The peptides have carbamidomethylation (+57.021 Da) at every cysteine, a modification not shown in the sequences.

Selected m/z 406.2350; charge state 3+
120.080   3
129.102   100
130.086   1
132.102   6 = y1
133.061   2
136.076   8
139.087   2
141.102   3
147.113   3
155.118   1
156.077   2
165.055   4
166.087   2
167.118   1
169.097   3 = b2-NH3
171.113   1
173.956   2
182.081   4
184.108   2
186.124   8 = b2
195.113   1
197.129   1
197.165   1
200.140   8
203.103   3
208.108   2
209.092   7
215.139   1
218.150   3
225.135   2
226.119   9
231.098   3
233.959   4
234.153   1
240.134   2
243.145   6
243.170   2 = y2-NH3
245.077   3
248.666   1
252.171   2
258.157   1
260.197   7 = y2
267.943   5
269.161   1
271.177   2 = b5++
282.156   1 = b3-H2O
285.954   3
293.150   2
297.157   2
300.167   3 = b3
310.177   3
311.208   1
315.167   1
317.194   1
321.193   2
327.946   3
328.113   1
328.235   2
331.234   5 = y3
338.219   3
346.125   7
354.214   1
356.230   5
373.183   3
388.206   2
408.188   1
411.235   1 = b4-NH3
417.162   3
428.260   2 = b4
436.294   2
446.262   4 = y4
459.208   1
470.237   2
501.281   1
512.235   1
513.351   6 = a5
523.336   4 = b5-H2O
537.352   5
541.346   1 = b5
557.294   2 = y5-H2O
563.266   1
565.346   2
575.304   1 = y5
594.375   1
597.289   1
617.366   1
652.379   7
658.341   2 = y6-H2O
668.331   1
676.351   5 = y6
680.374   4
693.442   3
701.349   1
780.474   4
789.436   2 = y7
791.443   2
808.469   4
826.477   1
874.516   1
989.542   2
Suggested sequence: GKNKLTEDAKL
ID confidence: 0.99
Elemental formula: C52H93N15O18 | Calculated mass: 1215.6823 Da | Error: +0.7 ppm | Backbone bonds with an ion: 9 of 10 | Protein: Dihydroorotate dehydrogenase (quinone), mitochondrial (dhod-1, O01815) | Protein positions: 193-203 | Precursor neutral mass: 1215.683 Da | Residues whose order the peaks leave open: G1-K2

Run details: Sample from Caenorhabditis elegans. Sample conditions: strain: syp-4::ha(ie29); gfp::cosa-1(meIs8); genotype: HA-tagged SYP-4, GFP-tagged COSA-1; material: meiotic nuclei from germline; time: young adult (48 hours after L1); medium: peptone-enriched nematode growth medium with E. coli OP50; treatment: bait: anti-HA antibody (SYP-4::HA); extract: anti-HA immunoprecipitation, in-gel digestion. Digest: chymotrypsin.